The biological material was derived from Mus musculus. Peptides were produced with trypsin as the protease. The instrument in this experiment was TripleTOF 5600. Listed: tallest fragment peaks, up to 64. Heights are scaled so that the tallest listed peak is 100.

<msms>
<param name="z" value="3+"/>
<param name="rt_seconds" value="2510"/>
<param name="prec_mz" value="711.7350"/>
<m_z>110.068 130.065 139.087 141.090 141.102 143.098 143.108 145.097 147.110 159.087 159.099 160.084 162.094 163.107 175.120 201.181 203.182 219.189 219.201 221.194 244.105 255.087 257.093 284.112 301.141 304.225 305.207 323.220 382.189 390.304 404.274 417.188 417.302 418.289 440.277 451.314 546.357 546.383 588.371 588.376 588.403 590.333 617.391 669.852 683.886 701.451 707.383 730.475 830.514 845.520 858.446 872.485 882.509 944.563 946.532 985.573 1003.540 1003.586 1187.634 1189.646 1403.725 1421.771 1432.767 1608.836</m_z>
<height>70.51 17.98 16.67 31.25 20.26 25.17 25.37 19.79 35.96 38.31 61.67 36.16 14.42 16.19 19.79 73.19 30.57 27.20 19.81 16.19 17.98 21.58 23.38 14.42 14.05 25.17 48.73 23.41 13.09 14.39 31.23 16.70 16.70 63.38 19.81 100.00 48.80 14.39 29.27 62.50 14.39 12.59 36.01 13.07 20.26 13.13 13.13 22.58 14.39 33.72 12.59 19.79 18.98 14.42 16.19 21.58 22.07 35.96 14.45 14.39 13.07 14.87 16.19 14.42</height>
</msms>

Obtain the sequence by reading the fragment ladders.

The precursor m/z of 711.7350 at charge 3+ translates to a neutral mass of 2132.183 Da.

Beginning at water plus a proton (19.018), read the y ions from the C-terminus:
y1 451.314: +432.296 = K(+304.21)
y2 588.376: +137.062 = H
y3 701.451: +113.075 = L/I
y ion 1187.634: +486.183 = a gap that this step does not resolve
y ion 1403.725: +216.091 = a gap that fits D + T, or E + S (order open)
Interval from the last y ion to the full peptide (MH+): 729.47 = a gap that this step does not resolve

b series, read from the N-terminus, beginning at a proton (1.007):
b1 418.289: +417.282 = L/I with the terminal +304.21
b2 546.357: +128.068 = Q
b3 617.391: +71.034 = A
b4 730.475: +113.084 = L/I
b5 845.520: +115.045 = D
b7 1003.586: +158.066 = a gap that fits A + S, or G + T (order open)
b8 1189.646: +186.060 = W

Given the precursor mass, the b ion at 845.520 and the y ion at 1187.634 break bonds that are 101.04 apart: T
Given the precursor mass, the b ion at 1003.586 and the y ion at 1187.634 break bonds that are 57.02 apart: G
Given the precursor mass, the b ion at 1189.646 and the y ion at 701.451 break bonds that are 243.10 apart: a gap that fits D + Q, or E + N, or G + W (order open)

What the steps support is [iTRAQ8plex]-LQALDTGW[243.10 Da]LHK[iTRAQ8plex]; they leave the rest open. L stands for leucine or isoleucine, which have the same mass.

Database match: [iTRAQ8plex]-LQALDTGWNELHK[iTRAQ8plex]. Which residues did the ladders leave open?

243.10 = NE (calculated 243.086)
Calculated mass 2132.184 Da; observed 2132.183 Da.

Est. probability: 0.99
Labelled peaks: a1 = 390.30 | b1 = 418.29 | y1 = 451.31 | b2 = 546.36 | y2 = 588.38 | b3 = 617.39 | y3 = 701.45 | b4 = 730.48 | y4 = 830.51 | b5 = 845.52 | y12²⁺ = 858.45 | y5 = 944.56 | b7-H2O = 985.57 | b7 = 1003.59 | y7 = 1187.63 | b8 = 1189.65 | y9 = 1403.73